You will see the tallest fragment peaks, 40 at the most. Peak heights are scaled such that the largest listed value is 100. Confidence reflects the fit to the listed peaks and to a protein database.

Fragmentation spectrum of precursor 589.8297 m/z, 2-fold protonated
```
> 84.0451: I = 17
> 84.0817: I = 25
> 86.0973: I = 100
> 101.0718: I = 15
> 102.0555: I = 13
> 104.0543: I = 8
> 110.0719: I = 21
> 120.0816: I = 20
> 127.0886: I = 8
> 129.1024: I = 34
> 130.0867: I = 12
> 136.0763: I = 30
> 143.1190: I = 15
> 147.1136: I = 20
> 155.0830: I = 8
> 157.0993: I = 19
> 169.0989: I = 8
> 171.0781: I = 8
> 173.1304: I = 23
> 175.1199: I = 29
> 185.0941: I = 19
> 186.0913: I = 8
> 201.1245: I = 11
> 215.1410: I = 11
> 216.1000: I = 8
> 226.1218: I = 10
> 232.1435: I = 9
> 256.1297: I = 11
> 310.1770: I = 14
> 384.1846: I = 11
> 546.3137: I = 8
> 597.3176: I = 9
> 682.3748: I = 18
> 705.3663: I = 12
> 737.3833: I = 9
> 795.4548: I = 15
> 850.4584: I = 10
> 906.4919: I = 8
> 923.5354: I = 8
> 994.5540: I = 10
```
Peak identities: 84.0451 [Q-NH3 immonium], 84.0817 [K-NH3 immonium], 86.0973 [L/I immonium], 101.0718 [Q immonium], 129.1024 [y1-H2O+], 130.0867 [y1-NH3+], 136.0763 [Y immonium], 147.1136 [y1+], 157.0993 [a2+], 169.0989 [PA internal], 185.0941 [b2+], 215.1410 [TI internal], 256.1297 [b3+], 310.1770 [y2+], 384.1846 [b4+], 546.3137 [y10++], 682.3748 [y6+], 795.4548 [y7+], 906.4919 [y8-NH3+], 923.5354 [y8+], 994.5540 [y9+]
Peptide call: SPAQLGTTIYK
Assignment confidence: high
Close rivals: none found
Mods: none
Molecular formula: C53H87N13O17
Calculated mass: 1177.6343 Da
Precursor mass error: +9.0 ppm
Explained intensity: 63%
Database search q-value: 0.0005
Termini: one end was not made by the enzyme

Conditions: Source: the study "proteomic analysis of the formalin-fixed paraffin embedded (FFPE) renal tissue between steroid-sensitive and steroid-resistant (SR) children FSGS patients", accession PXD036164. The sample comes from Homo sapiens. Proteolytic enzyme: trypsin. Peptides were fragmented with HCD and the spectra were recorded on Q Exactive HF.